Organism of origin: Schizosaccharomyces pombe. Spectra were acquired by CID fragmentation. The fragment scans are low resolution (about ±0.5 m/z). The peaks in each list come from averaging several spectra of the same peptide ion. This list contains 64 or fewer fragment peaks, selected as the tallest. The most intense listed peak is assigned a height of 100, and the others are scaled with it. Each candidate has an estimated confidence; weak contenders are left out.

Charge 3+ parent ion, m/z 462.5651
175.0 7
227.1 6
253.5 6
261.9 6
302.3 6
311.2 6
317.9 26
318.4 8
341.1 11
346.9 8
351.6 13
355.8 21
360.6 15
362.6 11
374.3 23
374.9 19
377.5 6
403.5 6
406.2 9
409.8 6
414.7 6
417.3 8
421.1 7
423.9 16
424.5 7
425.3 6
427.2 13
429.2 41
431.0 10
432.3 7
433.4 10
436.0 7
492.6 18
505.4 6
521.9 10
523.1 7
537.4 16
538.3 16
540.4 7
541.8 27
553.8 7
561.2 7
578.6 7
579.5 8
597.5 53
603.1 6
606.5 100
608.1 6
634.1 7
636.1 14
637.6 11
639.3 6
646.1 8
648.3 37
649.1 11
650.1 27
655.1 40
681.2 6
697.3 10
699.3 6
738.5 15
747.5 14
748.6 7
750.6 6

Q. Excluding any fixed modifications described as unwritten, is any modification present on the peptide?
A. Nope.

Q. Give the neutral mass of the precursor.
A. The value is 1384.673 Da, the product of (m/z − 1.00728) and 3.

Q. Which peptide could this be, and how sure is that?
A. {"SSEVHVVSWNNK": "99%"}

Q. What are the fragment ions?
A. 606.5 is y10++, 597.5 is y10-H2O++, 648.3 is y5, 541.8 is y9++, 650.1 is y11++, 374.3 is y6++, 492.6 is y8++, 423.9 is y7++, 738.5 is b7, 747.5 is y6, 175.0 is b2, 748.6 is y6 13C, 540.4 is b5, 561.2 is y4, 639.3 is b6

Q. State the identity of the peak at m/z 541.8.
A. You are looking at y9++ at m/z 541.8, which corresponds to the last 9 residues (VHVVSWNNK), charge 2+.

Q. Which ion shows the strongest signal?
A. m/z 606.5 = y10++; the last 10 residues (EVHVVSWNNK), charge 2+.

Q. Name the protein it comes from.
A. Protein transport protein sec31 (sec31, O13637), residues 162 to 173.

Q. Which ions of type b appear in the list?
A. b2, b5, b6 and b7.